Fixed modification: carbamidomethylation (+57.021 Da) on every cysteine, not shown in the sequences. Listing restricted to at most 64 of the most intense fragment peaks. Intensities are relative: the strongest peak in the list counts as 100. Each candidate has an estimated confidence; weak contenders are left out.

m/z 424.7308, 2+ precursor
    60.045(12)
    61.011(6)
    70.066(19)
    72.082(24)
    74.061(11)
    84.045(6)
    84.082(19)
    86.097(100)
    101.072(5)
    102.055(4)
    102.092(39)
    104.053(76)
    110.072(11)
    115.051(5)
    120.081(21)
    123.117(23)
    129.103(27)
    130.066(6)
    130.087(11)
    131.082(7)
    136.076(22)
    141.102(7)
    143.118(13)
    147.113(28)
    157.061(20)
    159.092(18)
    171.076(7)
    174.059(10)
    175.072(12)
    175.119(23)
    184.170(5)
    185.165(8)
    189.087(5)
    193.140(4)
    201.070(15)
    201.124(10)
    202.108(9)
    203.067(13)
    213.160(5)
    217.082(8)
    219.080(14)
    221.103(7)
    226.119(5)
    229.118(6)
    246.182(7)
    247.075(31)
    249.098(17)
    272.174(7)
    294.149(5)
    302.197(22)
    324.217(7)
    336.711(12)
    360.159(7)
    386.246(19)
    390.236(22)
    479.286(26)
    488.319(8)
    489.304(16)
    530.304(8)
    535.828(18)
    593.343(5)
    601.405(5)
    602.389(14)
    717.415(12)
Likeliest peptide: MDLVGSVK
Chance of being right: 99%
Close rivals: n/a
Modifications: none; Formula: C36H65N9O12S; Theoretical neutral mass: 847.4473 Da; Cleavages seen: 6 of 7; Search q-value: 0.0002; Organism: Ectocarpus siliculosus; Measured neutral mass: 847.447 Da
Explained peaks:
Imm-L/I	86.097
Imm-M	104.053
b2	247.075
y1	147.113
y1-H2O	129.103
Imm-V	72.082
y4	390.236
Imm-K-NH3	84.082
y5	489.304
y6	602.389
a2	219.080
y7	717.415
Imm-S	60.045
y1-NH3	130.087
y2	246.182
b3	360.159

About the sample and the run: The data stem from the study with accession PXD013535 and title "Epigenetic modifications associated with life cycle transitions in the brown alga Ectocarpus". The sample analysed here came from Ectocarpus siliculosus. The sample: strain: Ec32; material: histones from isolated nuclei; extract: acid-extracted histones, SDS-PAGE gel band, protease digest. The proteins were cleaved with trypsin. Instrument used: Q Exactive HF-X. Fragmentation used: HCD.